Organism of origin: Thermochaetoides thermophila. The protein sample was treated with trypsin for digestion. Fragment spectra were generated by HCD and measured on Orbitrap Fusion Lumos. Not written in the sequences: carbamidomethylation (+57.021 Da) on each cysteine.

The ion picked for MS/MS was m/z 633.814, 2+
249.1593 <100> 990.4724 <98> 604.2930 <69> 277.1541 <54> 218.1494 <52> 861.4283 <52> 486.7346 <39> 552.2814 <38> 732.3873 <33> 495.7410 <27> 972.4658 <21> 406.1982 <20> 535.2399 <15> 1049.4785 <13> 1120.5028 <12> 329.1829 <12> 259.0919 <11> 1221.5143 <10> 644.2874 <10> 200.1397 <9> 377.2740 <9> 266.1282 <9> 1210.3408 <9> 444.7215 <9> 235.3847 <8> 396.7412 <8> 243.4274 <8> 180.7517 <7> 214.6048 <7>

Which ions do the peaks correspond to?
218.1494: y2, 604.2930: y6, 732.3873: y7, 861.4283: y8, 990.4724: y9, 495.7410: y9²⁺, 552.2814: y10²⁺, 277.1541: b2, 406.1982: b3, 535.2399: b4, 1049.4785: b9, 200.1397: y2-H2O, 329.1829: y3-H2O, 972.4658: y9-H2O, 486.7346: y9-H2O²⁺, 249.1593: a2, 259.0919: int(EE)

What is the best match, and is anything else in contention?
YLEEKGAEEAK - 99%

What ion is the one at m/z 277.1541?
The ion observed at m/z 277.1541 is b2. It represents the first 2 residues (YL), charge 1+.